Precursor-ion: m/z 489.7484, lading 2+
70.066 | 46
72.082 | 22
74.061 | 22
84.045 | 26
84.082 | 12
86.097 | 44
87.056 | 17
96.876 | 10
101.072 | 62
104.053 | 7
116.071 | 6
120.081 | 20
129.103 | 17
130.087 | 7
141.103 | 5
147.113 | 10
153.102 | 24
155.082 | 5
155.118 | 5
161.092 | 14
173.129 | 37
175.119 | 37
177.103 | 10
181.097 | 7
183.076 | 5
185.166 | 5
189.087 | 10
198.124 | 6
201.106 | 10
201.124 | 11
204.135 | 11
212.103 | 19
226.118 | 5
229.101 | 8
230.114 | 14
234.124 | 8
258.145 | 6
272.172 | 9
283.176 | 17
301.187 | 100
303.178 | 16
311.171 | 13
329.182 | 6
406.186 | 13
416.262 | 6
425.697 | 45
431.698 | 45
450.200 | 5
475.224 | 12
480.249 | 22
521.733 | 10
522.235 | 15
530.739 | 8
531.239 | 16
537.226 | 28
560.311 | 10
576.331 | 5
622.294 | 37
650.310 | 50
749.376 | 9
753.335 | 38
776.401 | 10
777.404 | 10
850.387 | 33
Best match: GATVIMAC(+57.02)R (prob. 99%)
Modified residues: carbamidomethylation on C8
Formula: C39H71N13O12S2
Precursor mass error: +3.7 ppm
Explained intensity: 38%
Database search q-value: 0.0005
Precursor neutral mass: 977.482 Da
Order not fixed by the main ion series: G1-T3, A7-C8
Explained peaks: immonium V 72.082, immonium T 74.061, immonium L/I 86.097, a2 101.072, immonium M 104.053, y1 175.119, b3-18 212.103, b3 230.114, a4 301.187, b4-18 311.171, b4 329.182, y3 406.186, y4 537.226, y5 650.310, y6 749.376

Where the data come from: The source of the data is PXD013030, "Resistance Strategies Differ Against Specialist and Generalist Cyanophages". Conditions of this sample: organism: Synechococcus; treatment: cyanophage infection. Proteins were proteolysed with trypsin. Tandem mass spectra were obtained on Q Exactive by means of HCD fragmentation.